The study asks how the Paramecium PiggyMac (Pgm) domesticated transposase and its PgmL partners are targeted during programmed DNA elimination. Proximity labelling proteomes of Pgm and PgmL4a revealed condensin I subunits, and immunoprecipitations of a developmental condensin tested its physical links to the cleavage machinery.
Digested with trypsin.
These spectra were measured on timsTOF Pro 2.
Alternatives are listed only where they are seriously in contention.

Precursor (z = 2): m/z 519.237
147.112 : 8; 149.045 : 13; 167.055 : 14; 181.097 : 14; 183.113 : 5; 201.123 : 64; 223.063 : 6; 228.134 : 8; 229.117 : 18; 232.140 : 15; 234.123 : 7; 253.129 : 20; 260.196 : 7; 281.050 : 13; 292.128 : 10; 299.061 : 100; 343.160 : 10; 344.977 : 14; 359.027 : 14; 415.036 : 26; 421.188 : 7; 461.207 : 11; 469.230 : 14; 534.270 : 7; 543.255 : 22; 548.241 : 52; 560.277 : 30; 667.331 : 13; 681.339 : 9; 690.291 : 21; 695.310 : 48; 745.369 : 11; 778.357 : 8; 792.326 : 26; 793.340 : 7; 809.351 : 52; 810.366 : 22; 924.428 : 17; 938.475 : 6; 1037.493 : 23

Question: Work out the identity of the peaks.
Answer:
* 232.140 = y2
* 461.207 = y4
* 548.241 = y5
* 695.310 = y6
* 809.351 = y7
* 229.117 = b2
* 343.160 = b3
* 792.326 = y7-NH3
* 201.123 = a2

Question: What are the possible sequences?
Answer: DLNFSNDGR - 0.99

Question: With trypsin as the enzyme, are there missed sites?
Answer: It has none.